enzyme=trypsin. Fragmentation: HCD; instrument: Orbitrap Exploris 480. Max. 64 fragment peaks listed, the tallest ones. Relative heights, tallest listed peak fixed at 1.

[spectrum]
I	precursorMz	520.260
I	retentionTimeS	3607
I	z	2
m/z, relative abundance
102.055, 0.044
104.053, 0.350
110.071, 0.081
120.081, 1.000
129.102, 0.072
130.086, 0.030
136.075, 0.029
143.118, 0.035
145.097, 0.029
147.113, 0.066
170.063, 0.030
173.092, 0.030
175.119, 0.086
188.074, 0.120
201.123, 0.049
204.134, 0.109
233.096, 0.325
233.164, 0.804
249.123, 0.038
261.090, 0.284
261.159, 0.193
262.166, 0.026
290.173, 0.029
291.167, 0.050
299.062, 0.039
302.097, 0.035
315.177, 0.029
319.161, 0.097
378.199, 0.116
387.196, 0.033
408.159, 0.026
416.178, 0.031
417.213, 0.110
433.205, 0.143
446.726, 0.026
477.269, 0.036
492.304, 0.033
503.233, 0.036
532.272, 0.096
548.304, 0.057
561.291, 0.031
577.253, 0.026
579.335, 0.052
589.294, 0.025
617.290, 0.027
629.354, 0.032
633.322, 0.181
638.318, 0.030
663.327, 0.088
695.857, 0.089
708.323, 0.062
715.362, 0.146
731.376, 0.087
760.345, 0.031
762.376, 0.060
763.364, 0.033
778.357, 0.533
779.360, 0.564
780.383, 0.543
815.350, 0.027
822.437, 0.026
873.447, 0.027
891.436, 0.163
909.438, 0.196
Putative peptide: FLDDAVSSGK with an M+1 precursor [strong]; FLAM[+15.9949]DAVEK [very weak]
More than one peptide fits the precursor and some of the fragments.
Modifications: none
Chemical formula: C45H71N11O17
Backbone bonds with an ion: 9 of 9
Precursor neutral mass: 1038.505 Da (M+1 peak)
Annotated peaks for the leading candidate: 147.113 [y1] | 204.134 [y2] | 291.167 [y3] | 378.199 [y4] | 477.269 [y5] | 548.304 [y6] | 663.327 [y7] | 778.357 [y8] | 891.436 [y9] | 261.159 [b2] | 129.102 [y1-H2O] | 130.086 [y1-NH3] | 760.345 [y8-H2O] | 233.164 [a2] | 302.097 [internal DDA] | 120.081 [immonium F] | 779.360 [y8 13C]